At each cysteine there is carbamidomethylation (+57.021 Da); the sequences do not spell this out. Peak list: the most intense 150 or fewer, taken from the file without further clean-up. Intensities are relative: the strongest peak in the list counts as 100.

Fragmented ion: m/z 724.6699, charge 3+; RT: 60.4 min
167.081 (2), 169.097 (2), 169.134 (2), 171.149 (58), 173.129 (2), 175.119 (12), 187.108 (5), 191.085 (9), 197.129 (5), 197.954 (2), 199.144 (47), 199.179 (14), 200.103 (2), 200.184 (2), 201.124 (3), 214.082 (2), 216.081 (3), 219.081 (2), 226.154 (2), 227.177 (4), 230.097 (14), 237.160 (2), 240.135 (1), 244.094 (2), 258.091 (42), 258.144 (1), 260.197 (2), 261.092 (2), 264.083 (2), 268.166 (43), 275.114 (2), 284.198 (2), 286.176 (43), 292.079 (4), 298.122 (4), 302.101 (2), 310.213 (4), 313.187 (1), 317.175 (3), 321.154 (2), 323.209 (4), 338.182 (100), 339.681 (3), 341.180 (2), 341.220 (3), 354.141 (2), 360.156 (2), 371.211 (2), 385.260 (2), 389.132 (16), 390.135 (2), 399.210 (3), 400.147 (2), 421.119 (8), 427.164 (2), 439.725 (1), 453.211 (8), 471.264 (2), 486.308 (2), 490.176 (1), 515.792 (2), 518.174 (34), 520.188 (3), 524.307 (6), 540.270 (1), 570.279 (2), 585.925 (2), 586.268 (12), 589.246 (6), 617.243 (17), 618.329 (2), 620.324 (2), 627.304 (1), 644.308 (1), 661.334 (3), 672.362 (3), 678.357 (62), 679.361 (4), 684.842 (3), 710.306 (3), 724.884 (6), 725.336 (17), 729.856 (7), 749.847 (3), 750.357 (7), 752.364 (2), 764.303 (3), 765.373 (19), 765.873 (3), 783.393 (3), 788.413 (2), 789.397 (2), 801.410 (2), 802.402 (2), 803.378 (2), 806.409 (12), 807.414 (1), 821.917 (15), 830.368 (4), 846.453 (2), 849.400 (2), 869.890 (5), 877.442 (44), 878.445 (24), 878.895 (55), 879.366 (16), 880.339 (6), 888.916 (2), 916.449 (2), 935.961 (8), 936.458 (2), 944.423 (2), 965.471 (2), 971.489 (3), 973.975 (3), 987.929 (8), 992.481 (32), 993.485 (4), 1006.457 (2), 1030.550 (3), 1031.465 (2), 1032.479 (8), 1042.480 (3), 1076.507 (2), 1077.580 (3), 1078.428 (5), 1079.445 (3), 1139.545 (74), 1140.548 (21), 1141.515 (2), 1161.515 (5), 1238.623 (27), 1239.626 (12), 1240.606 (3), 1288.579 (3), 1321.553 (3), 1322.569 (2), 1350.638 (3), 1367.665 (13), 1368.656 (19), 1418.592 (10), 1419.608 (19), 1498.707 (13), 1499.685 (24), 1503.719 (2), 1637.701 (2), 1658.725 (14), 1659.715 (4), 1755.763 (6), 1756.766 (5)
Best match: VVSMPCMEVFDAQPKDYR (confidence 99%)
Calculated mass: 2170.9850 Da
Cleavages seen: 15 of 17
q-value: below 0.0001
From protein: Transketolase (SMACR_04018, A0A8S8ZPE7)
Order not shown by the fragments: P14-K15
Assignments:
y2	338.182
y9	1139.545
y5	678.357
a2	171.149
b2	199.144
y7	877.442
b3-H2O	268.166
b3	286.176
int(PC)	258.091
int(PCME)	518.174
y8	992.481
y10	1238.623
y7 13C	878.445
y9 13C	1140.548
int(PCMEV)	617.243
int(MPC)	389.132
int(PC-CO)	230.097
y13	1658.725
y11	1367.665
y12	1498.707
y6	806.409
y10 13C	1239.626
y1	175.119
int(SM-CO)	191.085
int(CME)	421.119
y3	453.211
y14	1755.763
int(VS)	187.108
y14 13C	1756.766
y14-NH3²⁺	869.890
y5 13C	679.361
y13 13C	1659.715
y8 13C	993.485
int(CM)	292.079
int(CMEV)	520.188
y5²⁺	339.681
b4-H2O	399.210
y12²⁺	749.847
y5-NH3	661.334
y11-NH3	1350.638
y6-H2O	788.413
int(CM-CO)	264.083
int(SM)	219.081
y2-NH3	321.154
int(MEV)	360.156
y9²⁺	570.279
int(AQ)	200.103
int(MPC) 13C	390.135
int(PKD)	341.180
int(PK)	226.154
y6-NH3	789.397
int(VS-H2O)	169.097
int(ME)	261.092
y6 13C	807.414

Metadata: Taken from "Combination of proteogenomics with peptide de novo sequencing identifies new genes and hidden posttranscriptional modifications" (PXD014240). Source organism: Sordaria macrospora. Conditions of this sample: strain: R19027 (wild type); genotype: wild type; genome: PRJNA391581; material: mycelium; time: 7 days; medium: BMM liquid medium; method: trypsin digestion, pH 8. Protease: trypsin.